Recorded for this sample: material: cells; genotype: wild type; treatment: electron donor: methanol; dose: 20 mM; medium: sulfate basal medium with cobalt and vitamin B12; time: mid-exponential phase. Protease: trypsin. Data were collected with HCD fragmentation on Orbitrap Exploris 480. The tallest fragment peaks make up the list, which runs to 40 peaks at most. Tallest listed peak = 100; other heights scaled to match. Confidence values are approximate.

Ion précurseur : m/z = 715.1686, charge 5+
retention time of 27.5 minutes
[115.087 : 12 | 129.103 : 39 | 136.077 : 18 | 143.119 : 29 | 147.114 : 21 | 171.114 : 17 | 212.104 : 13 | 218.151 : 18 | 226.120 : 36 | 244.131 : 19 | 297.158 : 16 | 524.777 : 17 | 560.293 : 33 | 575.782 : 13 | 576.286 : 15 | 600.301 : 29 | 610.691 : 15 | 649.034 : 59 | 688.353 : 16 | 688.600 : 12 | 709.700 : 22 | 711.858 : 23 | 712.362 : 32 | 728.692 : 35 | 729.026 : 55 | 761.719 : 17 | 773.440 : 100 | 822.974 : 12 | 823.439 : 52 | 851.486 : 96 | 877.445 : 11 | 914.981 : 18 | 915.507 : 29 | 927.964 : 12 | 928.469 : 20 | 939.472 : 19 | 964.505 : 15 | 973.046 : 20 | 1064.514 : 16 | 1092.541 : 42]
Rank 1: TPTPVQAQPQAVAVGGGSATFAHSWSVYTDKEKR
Est. probability: 0.60
Annotated peaks: 877.445 y14++ | 927.964 y15++ | 1092.541 y20++ | 728.692 y20+++ | 761.719 y21+++ | 823.439 b8 | 171.114 a2 | 297.158 internal AQP | 136.077 imm. Y | 729.026 y20+++ 13C | 928.469 y15++ 13C